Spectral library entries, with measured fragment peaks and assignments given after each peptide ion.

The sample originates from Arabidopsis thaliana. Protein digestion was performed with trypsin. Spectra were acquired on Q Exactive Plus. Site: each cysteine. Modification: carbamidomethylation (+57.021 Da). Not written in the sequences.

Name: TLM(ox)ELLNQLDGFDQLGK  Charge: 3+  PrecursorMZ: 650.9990
  {101.071, 18} immonium Q
  {102.055, 11} immonium E
  {113.605, 8}
  {120.080, 100} immonium F
  {129.101, 48} y1-H2O
  {129.318, 7}
  {130.086, 18} y1-NH3
  {132.076, 7}
  {136.075, 36}
  {147.111, 18} y1
  {169.133, 11}
  {173.127, 10}
  {175.116, 8}
  {183.111, 10}
  {183.149, 9}
  {185.128, 38}
  {187.142, 55} a2
  {197.126, 10} b2-H2O
  {199.179, 15} LL-CO internal
  {201.121, 9} LD-CO internal
  {204.134, 39} y2
  {213.085, 9}
  {215.139, 17} b2
  {216.094, 12}
  {224.137, 12}
  {227.176, 8} LL internal
  {228.134, 17} LN internal
  {229.118, 17} LD internal
  {243.106, 27} NQ internal
  {244.091, 8} DQ internal
  {244.163, 8}
  {260.195, 15}
  {273.999, 7}
  {277.083, 15} M(ox)E internal
  {294.181, 10}
  {298.209, 11}
  {317.214, 16} y3
  {339.237, 9}
  {362.172, 8} b3
  {372.196, 8}
  {390.163, 17}
  {392.181, 36}
  {428.248, 12} y4-NH3
  {474.619, 8}
  {491.215, 15} b4
  {510.269, 7}
  {560.304, 14} y5
  {561.338, 56}
  {579.834, 10}
  {586.285, 33} b5-H2O
  {604.305, 51} b5
  {653.379, 9}
  {668.365, 8}
  {717.390, 12} b6
  {737.335, 10}
  {757.451, 16}
  {764.380, 36} y7
  {879.425, 96} y8
  {880.415, 43}
  {931.501, 14}
  {942.438, 11}
  {992.483, 25}
  {1099.347, 11}
  {1874.196, 10}
Posterior probability: 99%

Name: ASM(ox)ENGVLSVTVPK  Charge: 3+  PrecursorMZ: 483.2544
  {102.055, 4} immonium E
  {102.092, 8}
  {110.071, 5}
  {120.080, 59}
  {123.117, 6}
  {129.103, 26} y1-H2O
  {130.086, 6} y1-NH3
  {131.082, 6} a2
  {136.076, 19}
  {147.112, 16} y1
  {157.133, 5}
  {159.077, 5} b2
  {159.113, 13}
  {173.128, 16}
  {175.120, 5}
  {183.112, 7}
  {187.106, 9}
  {199.181, 5}
  {201.122, 18}
  {202.108, 4}
  {207.113, 7}
  {216.122, 6}
  {226.154, 11} y2-H2O
  {235.075, 4}
  {235.105, 5}
  {244.165, 100} y2
  {249.121, 33}
  {270.143, 12} SVT-H2O internal
  {277.084, 5}
  {277.119, 39}
  {282.181, 4}
  {288.156, 11} SVT internal
  {307.145, 9}
  {334.726, 5}
  {343.232, 8} y3
  {369.212, 10}
  {377.728, 4}
  {383.226, 11}
  {390.204, 6}
  {401.238, 6} LSVT internal
  {444.281, 19} y4
  {447.199, 5}
  {464.289, 6}
  {465.211, 24}
  {470.257, 8}
  {485.285, 5}
  {525.195, 6}
  {542.223, 7}
  {543.353, 15} y5
  {571.169, 5}
  {578.293, 20}
  {585.376, 5}
  {588.200, 9} b6-H2O
  {589.189, 10} b6-NH3
  {606.211, 31} b6
  {630.387, 44} y6
  {631.381, 14}
  {660.266, 5}
  {688.258, 8} b7-NH3
  {691.385, 32}
  {699.403, 5}
  {705.278, 9} b7
  {743.474, 29} y7
  {820.425, 7}
Posterior probability: 99%

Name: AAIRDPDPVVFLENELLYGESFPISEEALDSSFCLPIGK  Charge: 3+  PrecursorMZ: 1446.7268
  {120.080, 8} immonium F
  {122.081, 11}
  {129.102, 7} y1-H2O
  {136.075, 7} immonium Y
  {183.149, 15} PI-CO internal
  {186.124, 3} y2-H2O
  {204.087, 9}
  {204.134, 40} y2
  {211.143, 8} PI internal
  {244.092, 6} EN internal
  {317.215, 3} y3
  {357.172, 9} LEN internal
  {373.132, 3} ENE internal
  {396.258, 3} y4-H2O
  {412.268, 3} b4
  {414.268, 100} y4
  {486.215, 5} LENE internal
  {504.245, 3} FLEN internal
  {527.285, 12} b5
  {527.367, 10}
  {556.263, 6}
  {627.289, 9}
  {633.277, 7}
  {687.389, 11} y6
  {688.375, 3}
  {712.370, 3} b13(2+)
  {739.374, 34} b7
  {740.369, 16}
  {833.923, 15} b15(2+)
  {834.449, 14} y7
  {835.434, 3}
  {856.412, 3}
  {890.969, 3}
  {921.472, 8} y8
  {932.448, 6}
  {935.488, 17} b9
  {1006.543, 3}
  {1008.516, 18} y9
  {1010.493, 3}
  {1034.561, 36} b10
  {1035.578, 18}
  {1036.550, 3}
  {1123.531, 18} y10
  {1181.632, 9} b11
  {1182.634, 9} b11+i
  {1236.611, 8} y11
  {1237.643, 3}
  {1294.735, 12} b12
  {1295.695, 8}
  {1307.667, 11} y12
  {1423.737, 9} b13
  {1436.666, 6}
  {1437.700, 3}
  {1449.667, 6} y26-NH3(2+)
  {1537.785, 3} b14
  {1565.731, 4} y14
  {1652.768, 9} y15
  {1653.792, 13}
  {1779.936, 3} b16
  {1862.952, 24} y17
  {1866.987, 2}
  {1892.966, 3} b17
  {2057.055, 3}
  {2284.104, 3}
Posterior probability: 99%